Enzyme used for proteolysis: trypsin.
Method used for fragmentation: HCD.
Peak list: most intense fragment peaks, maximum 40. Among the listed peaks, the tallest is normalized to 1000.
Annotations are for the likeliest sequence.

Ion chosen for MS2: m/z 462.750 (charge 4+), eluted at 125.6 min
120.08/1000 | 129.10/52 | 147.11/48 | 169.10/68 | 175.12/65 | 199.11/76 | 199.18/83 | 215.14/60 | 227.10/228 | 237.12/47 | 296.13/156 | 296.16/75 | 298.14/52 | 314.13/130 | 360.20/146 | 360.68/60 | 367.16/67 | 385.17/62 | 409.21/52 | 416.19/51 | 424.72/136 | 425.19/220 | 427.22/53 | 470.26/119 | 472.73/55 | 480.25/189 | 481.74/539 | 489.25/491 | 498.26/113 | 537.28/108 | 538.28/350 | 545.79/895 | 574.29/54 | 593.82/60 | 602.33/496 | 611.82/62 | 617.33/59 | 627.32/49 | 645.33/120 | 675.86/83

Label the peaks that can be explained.
147.11: y1 +K; 360.20: y5++; 424.72: y6++ +E; 489.25: y7++ +E; 545.79: y8++ +L; 602.33: y9++ +L; 675.86: y10++ +F; 169.10: b2 +AP; 298.14: b3 +E; 385.17: b4 +S; 498.26: b5 +L; 645.33: b6 +F; 129.10: y1-H2O; 537.28: y8-NH3++; 593.82: y9-NH3++; 367.16: b4-H2O; 480.25: b5-H2O; 627.32: b6-H2O; 470.26: a5; 617.33: a6; 199.11: internal PE-CO; 227.10: internal PE; 296.13: internal PES-H2O; 314.13: internal PES; 427.22: internal PESL; 574.29: internal PESLF; 120.08: imm(F)

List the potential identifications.
APESLFLLEEMRERK
Reliability: 99%